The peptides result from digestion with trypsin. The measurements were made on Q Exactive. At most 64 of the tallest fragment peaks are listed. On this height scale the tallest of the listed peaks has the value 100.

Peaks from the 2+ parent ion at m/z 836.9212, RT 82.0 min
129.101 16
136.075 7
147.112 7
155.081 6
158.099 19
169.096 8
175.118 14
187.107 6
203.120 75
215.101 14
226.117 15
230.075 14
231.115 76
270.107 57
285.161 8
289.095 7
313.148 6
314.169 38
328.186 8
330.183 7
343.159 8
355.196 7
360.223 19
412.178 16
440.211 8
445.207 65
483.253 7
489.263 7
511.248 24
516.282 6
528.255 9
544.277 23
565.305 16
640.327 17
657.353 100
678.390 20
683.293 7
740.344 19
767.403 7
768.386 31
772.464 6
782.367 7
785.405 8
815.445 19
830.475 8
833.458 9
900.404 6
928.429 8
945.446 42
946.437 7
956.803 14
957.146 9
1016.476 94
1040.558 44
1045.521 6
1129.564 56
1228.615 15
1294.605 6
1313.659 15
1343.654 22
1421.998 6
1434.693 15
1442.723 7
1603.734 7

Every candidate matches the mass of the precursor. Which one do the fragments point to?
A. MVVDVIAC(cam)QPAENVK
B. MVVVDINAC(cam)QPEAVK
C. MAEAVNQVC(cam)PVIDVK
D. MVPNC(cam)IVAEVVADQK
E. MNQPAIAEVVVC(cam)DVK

Answer: A
Series b and y, matched ions: 15 for A, 9 for B, 1 for C, 3 for D and 1 for E.

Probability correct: 99%
Identified fragments: 129.101 [y1-18]; 147.112 [y1]; 169.096 [int. PA]; 187.107 [int. VD-28]; 203.120 [a2]; 215.101 [int. VD]; 226.117 [int. QP]; 231.115 [b2]; 289.095 [int. C(cam)Q]; 314.169 [int. VVD]; 328.186 [int. DVI]; 330.183 [b3]; 343.159 [int. ENV]; 360.223 [y3]; 412.178 [int. PAEN]; 445.207 [b4]; 489.263 [y4]; 511.248 [int. PAENV]; 516.282 [a5]; 544.277 [b5]; 640.327 [y6-17]; 657.353 [b6]; 767.403 [y7-18]; 768.386 [y7-17]; 785.405 [y7]; 928.429 [y8-17]; 945.446 [y8]; 1016.476 [b9]; 1129.564 [y10]; 1228.615 [y11]; 1343.654 [y12]; 1442.723 [y13]